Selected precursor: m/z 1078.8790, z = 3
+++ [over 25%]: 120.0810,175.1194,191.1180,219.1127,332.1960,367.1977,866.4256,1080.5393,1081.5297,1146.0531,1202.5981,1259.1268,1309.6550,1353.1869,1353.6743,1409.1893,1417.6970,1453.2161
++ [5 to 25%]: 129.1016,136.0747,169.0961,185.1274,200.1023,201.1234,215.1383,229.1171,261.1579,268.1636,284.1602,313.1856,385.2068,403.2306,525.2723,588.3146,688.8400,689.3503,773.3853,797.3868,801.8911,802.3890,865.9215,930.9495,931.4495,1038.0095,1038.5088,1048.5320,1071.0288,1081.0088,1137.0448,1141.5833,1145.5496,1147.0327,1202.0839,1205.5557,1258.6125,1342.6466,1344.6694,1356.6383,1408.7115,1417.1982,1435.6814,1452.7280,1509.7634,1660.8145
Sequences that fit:
  AFLAQSTLLESTLEGAPEWAAPHPEEQRR - very high, 99%
PTMs: none; Calculated mass: 3233.6105 Da; Matched intensity: 38%; Cleavages seen: 14 of 28; Precursor neutral mass: 3233.615 Da; Order taken from the database: A1-F2, Q5-T7, S11-E14, G15-A16, P17-E18, W19-A21, P22-E25, E26-Q27
Labelled peaks:
120.0810: immonium F
175.1194: y_1
191.1180: a_2
219.1127: b_2
313.1856: int. LAQ
332.1960: b_3
403.2306: b_4
588.3146: y_4
688.8400: y_11++
797.3868: y_6-NH3
801.8911: y_13++
802.3890: y_13++ iso1
865.9215: y_15++
866.4256: y_15++ iso1
1048.5320: y_8
1081.0088: y_19++
1137.0448: y_20-NH3++
1145.5496: y_20++
1146.0531: y_20++ iso1
1202.0839: y_21++
1202.5981: b_23-NH3++
1258.6125: y_22++
1452.7280: b_27++

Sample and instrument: Sample details: run type: standard. Fragmentation used: HCD. These are synthetic peptides, not a digest.